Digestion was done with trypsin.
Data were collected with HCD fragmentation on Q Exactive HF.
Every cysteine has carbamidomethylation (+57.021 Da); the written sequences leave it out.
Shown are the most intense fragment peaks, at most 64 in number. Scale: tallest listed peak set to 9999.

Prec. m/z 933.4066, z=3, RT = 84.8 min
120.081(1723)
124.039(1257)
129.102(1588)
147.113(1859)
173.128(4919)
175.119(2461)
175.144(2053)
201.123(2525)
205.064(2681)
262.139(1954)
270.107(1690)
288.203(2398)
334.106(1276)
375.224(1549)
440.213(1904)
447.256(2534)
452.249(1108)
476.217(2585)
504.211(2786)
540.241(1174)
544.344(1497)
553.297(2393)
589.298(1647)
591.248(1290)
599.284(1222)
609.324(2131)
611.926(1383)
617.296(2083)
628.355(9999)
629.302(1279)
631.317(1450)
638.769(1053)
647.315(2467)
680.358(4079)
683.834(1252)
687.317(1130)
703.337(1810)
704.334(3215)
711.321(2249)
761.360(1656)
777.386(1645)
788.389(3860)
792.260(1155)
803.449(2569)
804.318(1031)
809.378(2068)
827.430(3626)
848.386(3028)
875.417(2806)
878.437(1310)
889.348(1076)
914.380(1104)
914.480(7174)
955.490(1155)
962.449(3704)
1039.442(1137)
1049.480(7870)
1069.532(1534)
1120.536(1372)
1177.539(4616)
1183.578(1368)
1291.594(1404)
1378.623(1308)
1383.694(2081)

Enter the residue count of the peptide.
It contains 27 residues.

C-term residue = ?
Arginine, R.

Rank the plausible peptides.
GM(+15.99)EGLISPTEAM(+15.99)GNSNGASSSCPGWLR
Confidence in the match: very high, 99%

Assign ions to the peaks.
628.355,y5
1049.480,y9
1177.539,y11
788.389,y6
962.449,y8
875.417,y7
504.211,b5
205.064,b2
476.217,a5
175.119,y1
288.203,y2
553.297,b6-CH4SO
617.296,b6
440.213,b5-CH4SO
270.107,b3-CH4SO
589.298,a6
1291.594,y12
1378.623,y13
334.106,b3
599.284,b6-H2O
1039.442,y20-NH3++

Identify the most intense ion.
That's y5 at m/z 628.355, in other words the last 5 residues (PGWLR), charge 1+.

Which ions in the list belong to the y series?
y1, y2, y5, y6, y7, y8, y9, y11, y12 and y13.

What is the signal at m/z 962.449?
m/z 962.449: y8, the last 8 residues (SSCPGWLR), charge 1+.